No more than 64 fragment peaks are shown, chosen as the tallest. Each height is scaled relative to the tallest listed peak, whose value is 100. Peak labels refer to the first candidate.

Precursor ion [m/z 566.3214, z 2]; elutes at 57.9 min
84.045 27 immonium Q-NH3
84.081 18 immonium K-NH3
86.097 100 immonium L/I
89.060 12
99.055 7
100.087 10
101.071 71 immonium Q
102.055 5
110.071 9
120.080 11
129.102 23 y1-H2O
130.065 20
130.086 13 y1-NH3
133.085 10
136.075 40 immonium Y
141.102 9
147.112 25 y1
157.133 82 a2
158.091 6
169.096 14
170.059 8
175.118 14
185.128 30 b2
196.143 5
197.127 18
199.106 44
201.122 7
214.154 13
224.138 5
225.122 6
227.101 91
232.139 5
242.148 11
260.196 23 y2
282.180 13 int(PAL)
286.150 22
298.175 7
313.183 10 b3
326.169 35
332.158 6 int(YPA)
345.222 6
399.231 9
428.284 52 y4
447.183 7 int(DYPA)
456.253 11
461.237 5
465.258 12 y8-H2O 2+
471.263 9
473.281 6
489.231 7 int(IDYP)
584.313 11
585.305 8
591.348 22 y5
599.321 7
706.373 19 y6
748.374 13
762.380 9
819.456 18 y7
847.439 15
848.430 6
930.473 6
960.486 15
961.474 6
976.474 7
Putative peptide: ALQIDYPALK, secure, 99%
Formula: C53H86N12O15; Calculated monoisotopic mass: 1130.6336 Da; Intensity explained: 53%; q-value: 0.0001; Protein match: YokE-like PH domain-containing protein (NITMOv2_0928, A0A0K2G9U2); Species: Nitrospira moscoviensis; Precursor neutral mass: 1130.628 Da

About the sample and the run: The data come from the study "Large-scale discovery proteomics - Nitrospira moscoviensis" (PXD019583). The specimen is from Nitrospira moscoviensis. Recorded for this sample: run type: fraction series; strain: M-1; genome: NZ_CP011801.1; material: cells; medium: NOB mineral salts medium with nitrite; setting: membrane bioreactor, steady state; extract: soluble protein fraction, high pH reversed-phase fractionated; fraction: high pH fraction 4. The proteins were cleaved with trypsin. For these measurements the instrument was Q Exactive.